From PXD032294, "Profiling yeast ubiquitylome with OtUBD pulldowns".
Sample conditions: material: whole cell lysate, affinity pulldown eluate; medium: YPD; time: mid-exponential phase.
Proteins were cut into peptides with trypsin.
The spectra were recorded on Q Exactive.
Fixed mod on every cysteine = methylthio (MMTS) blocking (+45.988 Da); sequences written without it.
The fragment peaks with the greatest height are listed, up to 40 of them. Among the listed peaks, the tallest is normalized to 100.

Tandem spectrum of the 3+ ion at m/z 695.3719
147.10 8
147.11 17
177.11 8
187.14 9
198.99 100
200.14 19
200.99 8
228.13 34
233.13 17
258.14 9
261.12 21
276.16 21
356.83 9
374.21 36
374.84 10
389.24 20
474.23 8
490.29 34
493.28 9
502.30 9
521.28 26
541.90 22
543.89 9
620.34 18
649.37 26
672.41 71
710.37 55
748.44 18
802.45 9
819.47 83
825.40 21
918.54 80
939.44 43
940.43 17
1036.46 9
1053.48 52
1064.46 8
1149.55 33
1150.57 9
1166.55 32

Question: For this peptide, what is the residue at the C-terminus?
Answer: It is lysine (K).

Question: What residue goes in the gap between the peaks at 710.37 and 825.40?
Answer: Between the peaks lies a gap of 115.03, matching aspartate (D), for which the residue mass is 115.03.

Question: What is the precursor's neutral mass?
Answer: 2083.094 Da, where the mass equals 3 times (m/z − 1.00728).

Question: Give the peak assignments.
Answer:
147.11	y1
200.14	int(LN-CO)
228.13	int(LN)
233.13	int(PY-CO)
258.14	y2-H2O
261.12	int(PY)
276.16	y2
374.21	int(PYL)
389.24	y3
490.29	y4
502.30	int(LKPY)
521.28	int(PYLF)
620.34	int(PYLFV)
672.41	b6
710.37	y6
802.45	b7-NH3
819.47	b7
825.40	y7
918.54	b8
939.44	y8
1036.46	y9-NH3
1053.48	y9
1149.55	y10-NH3

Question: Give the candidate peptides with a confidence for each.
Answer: GLKPYLFVLNNDGYTIEK
ID confidence: 99%

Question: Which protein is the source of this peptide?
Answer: Pyruvate decarboxylase isozyme 3 (PDC6, P26263), residues 461 to 478 (other genes whose proteins hold it: 1).

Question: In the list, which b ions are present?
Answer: b6, b7 and b8.

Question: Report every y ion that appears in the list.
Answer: y1, y2, y3, y4, y6, y7, y8 and y9.